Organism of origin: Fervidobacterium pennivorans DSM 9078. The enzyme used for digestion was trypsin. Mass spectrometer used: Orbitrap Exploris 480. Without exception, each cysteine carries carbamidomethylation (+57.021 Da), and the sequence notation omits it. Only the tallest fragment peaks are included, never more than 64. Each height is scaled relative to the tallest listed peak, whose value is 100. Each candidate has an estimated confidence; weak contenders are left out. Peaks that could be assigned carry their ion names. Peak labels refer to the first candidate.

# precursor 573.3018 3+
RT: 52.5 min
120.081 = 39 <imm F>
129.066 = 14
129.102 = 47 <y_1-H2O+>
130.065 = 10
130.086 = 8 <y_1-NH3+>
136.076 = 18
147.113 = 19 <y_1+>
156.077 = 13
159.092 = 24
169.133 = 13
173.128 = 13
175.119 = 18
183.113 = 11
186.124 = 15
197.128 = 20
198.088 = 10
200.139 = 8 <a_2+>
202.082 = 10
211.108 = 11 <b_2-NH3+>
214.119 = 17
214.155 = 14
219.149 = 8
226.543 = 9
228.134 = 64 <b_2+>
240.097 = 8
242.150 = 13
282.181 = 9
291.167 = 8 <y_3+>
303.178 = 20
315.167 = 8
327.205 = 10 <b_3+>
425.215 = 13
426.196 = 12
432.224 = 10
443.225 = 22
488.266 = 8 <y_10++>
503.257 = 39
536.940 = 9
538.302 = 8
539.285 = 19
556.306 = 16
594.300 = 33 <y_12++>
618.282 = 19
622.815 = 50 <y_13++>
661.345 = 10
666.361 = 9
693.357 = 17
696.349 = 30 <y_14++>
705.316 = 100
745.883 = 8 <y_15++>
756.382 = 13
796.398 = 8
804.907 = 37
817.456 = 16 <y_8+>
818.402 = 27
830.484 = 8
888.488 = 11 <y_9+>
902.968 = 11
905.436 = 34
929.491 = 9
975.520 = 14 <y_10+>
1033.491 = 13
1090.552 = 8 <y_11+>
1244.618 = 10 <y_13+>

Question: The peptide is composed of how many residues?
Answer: 17 residues.

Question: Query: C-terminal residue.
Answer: K = lysine.

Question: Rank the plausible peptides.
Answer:
1. INVFGPDSAGARLEGSK (very high, 99%)

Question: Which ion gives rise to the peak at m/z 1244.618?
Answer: The peak at m/z 1244.618 belongs to y_13+, i.e. the last 13 residues (GPDSAGARLEGSK), charge 1+.

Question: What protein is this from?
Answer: phosphoribosylamine--glycine ligase (Ferpe_1968, H9UES3), residues 85 to 101.

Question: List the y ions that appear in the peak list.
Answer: y1, y3, y8, y9, y10, y11, y12, y13, y14 and y15.